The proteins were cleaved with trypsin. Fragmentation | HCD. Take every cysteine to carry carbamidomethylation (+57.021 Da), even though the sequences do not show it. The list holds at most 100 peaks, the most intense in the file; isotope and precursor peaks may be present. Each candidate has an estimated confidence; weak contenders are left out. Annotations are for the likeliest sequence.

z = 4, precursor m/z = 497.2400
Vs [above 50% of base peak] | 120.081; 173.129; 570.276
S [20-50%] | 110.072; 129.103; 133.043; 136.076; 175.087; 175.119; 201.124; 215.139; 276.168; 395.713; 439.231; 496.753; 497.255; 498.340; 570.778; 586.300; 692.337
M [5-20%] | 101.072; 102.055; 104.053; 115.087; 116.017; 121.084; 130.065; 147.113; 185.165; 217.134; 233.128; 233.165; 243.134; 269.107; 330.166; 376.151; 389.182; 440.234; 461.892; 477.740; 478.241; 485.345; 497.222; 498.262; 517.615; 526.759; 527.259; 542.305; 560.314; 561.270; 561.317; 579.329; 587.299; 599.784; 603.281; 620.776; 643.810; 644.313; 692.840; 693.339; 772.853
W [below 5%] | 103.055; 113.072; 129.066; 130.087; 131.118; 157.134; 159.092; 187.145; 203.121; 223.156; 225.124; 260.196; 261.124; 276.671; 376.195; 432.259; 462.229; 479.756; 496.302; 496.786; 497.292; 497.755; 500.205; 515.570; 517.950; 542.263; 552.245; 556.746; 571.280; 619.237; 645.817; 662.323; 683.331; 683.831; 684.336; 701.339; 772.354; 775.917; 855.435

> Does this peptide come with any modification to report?
No, there is none to report.

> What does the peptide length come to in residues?
Residues: 16.

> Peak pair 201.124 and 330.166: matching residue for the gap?
Measured gap 129.042 versus residue mass 129.043: a match to glutamate (E).

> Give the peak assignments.
175.119 y1 +R | 432.259 y3 +KE | 395.713 y6(2+) +SRD | 526.759 y8(2+) +FD | 570.276 y9(2+) +S | 643.810 y10(2+) +F | 692.337 y11(2+) +P | 461.892 y11(3+) | 772.354 y12(2+) +C | 201.124 b2 +TV | 330.166 b3 +E | 603.281 b5 +IC | 561.270 y9-H2O(2+) | 683.331 y11-H2O(2+) | 173.129 a2 | 102.055 immonium E | 120.081 immonium F | 133.043 immonium C(cam) | 121.084 immonium F iso1 | 462.229 y11(3+) iso1 | 527.259 y8(2+) iso1 | 570.778 y9(2+) iso1 | 571.280 y9(2+) iso2 | 644.313 y10(2+) iso1 | 683.831 y11-H2O(2+) iso1 | 684.336 y11-H2O(2+) iso2 | 692.840 y11(2+) iso1 | 693.339 y11(2+) iso2

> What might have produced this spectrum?
TVEICPFSFDSRDKER
How sure: 99%